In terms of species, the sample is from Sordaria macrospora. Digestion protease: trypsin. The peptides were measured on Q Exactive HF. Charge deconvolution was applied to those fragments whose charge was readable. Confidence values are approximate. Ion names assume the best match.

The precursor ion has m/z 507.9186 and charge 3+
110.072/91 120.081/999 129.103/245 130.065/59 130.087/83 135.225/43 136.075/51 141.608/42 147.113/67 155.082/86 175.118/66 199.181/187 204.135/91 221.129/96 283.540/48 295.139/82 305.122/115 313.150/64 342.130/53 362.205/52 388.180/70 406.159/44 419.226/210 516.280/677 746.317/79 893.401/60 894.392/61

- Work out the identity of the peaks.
  immonium F: 120.081
y6: 516.280
y1-H2O: 129.103
y5: 419.226
y2: 204.135
int PG: 155.082
y1-NH3: 130.087
b6: 746.317
y1: 147.113
int PGSA: 313.150
b7: 893.401
y4: 362.205

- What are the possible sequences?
  KEETEEFIPGSAGK - 99%

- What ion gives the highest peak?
  At m/z 120.081 the ion is immonium F, which denotes the immonium ion of phenylalanine.

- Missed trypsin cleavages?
  Yes, 1: after K1.

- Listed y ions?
  y1, y2, y4, y5 and y6.